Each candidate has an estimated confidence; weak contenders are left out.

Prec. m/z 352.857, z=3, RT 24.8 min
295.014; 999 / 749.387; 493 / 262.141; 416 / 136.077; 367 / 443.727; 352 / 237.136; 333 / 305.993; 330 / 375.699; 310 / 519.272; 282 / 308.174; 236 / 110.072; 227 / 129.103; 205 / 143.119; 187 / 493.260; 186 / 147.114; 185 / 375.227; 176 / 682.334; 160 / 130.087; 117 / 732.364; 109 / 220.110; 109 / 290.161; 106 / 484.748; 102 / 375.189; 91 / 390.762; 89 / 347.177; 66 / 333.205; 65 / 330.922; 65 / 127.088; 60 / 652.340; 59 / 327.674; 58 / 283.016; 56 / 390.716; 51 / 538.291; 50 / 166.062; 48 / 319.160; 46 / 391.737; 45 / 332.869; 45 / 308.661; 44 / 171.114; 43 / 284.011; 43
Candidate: AVHPNYLDK, very high
Elemental formula: C48H73N13O14; Intensity explained: 64%; Cleavages seen: 8 of 8; Source protein: Aspartyl aminopeptidase (DNPEP, Q9ULA0); Protein positions: 360-368; Taxon: Homo sapiens; Residues the ladder does not order: none
Ions assigned: 110.07 [imm. H] | 129.10 [y1-H2O] | 130.09 [y1-NH3] | 136.08 [imm. Y] | 143.12 [a2] | 147.11 [y1] | 171.11 [b2] | 237.14 [internal VH] | 262.14 [y2] | 290.16 [b3-H2O] | 308.17 [b3] | 347.18 [prec-NH3³⁺] | 375.23 [y3] | 443.73 [y7²⁺] | 484.75 [y8-NH3²⁺] | 493.26 [y8²⁺] | 519.27 [b5] | 538.29 [y4] | 652.34 [y5] | 682.33 [b6] | 732.36 [y6-NH3] | 749.39 [y6]

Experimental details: The sample derives from Homo sapiens. Spectra were acquired by HCD fragmentation.